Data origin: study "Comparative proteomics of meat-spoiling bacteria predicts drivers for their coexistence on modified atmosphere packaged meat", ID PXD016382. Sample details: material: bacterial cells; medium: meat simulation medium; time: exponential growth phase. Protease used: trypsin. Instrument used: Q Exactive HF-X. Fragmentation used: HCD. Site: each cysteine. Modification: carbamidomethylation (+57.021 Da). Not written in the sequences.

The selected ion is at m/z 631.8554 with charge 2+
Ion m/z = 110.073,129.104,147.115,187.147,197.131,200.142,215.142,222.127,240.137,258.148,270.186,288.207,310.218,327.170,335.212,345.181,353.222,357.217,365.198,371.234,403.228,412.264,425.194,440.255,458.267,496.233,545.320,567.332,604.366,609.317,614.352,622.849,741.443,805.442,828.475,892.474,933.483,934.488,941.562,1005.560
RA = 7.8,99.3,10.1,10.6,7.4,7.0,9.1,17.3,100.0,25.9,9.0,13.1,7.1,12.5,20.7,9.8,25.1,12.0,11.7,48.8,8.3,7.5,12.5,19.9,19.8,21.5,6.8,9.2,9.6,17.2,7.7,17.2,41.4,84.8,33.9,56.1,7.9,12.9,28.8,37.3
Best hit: EKLSPVLAMM[+15.9949]K
Confidence: 55%
Not ruled out: EKLSPVLAM[+15.9949]MK (confidence 40%)
Neutral mass: 1261.696 Da
Peak assignments (top candidate):
129.104: y1-H2O
147.115: y1
197.131: int PV
240.137: b2-H2O
258.148: b2
310.218: int PVL
353.222: b3-H2O
371.234: b3
403.228: y7++
425.194: y3
440.255: b4-H2O
458.267: b4
496.233: y4
545.320: y5-CH4SO
567.332: y10++
609.317: y5
622.849: precursor-H2O++
741.443: y7-CH4SO
805.442: y7
828.475: y8-CH4SO
892.474: y8
941.562: y9-CH4SO
1005.560: y9